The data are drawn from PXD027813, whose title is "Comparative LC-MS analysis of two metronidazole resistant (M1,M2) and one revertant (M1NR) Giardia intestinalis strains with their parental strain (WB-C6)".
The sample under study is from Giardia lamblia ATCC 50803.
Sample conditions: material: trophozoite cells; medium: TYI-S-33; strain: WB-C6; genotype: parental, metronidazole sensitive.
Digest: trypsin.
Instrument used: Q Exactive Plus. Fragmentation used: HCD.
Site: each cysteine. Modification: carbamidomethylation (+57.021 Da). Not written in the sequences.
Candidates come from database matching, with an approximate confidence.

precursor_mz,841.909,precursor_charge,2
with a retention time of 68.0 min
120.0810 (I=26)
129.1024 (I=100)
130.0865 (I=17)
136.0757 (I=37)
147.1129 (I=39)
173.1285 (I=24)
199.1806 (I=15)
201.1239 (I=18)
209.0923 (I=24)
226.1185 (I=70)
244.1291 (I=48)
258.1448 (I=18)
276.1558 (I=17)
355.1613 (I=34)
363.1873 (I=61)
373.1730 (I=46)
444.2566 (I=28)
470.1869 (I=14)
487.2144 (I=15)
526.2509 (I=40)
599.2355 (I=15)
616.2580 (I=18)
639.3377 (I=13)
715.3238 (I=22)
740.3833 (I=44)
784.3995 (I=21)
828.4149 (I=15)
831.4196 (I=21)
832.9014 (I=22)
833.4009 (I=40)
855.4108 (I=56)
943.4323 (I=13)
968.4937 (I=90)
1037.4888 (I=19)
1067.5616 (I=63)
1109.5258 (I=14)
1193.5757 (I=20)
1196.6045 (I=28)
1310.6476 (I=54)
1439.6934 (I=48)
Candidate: DKENEVLDTLYSEK (0.99)
Elemental formula: C72H115N17O29
Monoisotopic mass: 1681.8047 Da
Matched intensity: 84%
Cleavages seen: 13 of 13
Protein: Uncharacterized protein (GL50803_0017055, A8BNT2)
Location: 304-317
Protein's organism: Giardia intestinalis
Order not shown by the fragments: none
Matched peaks:
- y1, 147.11
- y2, 276.16
- y3, 363.19
- y4, 526.25
- y5, 639.34
- y6, 740.38
- y7, 855.41
- y8, 968.49
- y9, 1067.56
- y10, 1196.60
- y11, 1310.65
- y12, 1439.69
- y13^2+, 784.40
- b2, 244.13
- b3, 373.17
- b4, 487.21
- b5, 616.26
- b6, 715.32
- b7, 828.41
- b8, 943.43
- y1-H2O, 129.10
- y1-NH3, 130.09
- y2-H2O, 258.14
- b2-H2O, 226.12
- b3-H2O, 355.16
- b4-NH3, 470.19
- b5-NH3, 599.24
- parent-H2O^2+, 832.90
- parent-NH3^2+, 833.40
- Imm-Y, 136.08